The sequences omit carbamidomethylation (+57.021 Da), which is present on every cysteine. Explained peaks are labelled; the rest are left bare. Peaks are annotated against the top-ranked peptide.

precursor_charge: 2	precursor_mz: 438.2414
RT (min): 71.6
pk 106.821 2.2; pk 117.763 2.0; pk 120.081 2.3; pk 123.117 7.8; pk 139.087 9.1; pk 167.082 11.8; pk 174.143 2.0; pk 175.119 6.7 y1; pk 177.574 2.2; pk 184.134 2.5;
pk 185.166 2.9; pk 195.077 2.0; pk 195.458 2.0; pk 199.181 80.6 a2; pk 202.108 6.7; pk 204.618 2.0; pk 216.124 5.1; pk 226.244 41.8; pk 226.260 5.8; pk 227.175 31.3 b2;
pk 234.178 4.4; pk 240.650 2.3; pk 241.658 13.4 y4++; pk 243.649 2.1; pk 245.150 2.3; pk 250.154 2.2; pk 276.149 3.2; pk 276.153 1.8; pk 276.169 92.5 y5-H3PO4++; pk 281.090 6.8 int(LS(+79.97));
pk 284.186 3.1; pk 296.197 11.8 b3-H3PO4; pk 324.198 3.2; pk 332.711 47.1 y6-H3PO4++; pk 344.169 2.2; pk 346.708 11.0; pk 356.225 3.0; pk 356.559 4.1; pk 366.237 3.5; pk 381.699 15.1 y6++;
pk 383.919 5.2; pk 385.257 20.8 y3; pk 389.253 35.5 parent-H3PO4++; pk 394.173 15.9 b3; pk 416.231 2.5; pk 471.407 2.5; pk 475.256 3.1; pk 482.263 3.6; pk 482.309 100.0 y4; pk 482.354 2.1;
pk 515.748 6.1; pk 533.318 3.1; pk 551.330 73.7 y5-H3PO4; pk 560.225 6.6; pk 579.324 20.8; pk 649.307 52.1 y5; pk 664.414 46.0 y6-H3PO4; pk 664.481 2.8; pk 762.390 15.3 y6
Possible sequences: {"ILS(+79.97)PPLR": "65%", "LIS(+79.97)PPLR": "30%", "LLS(+79.97)PPLR": "5%"}

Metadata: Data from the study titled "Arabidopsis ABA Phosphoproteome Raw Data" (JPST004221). Species of origin: Arabidopsis thaliana. The sample: strain: Col-0; genotype: wild type; material: root; treatment: abscisic acid (ABA); dose: 50 µM; time: 0 min; extract: phosphopeptide enrichment (HAMMOC). enzyme=trypsin. MS2 spectra: HCD, acquired on Q Exactive.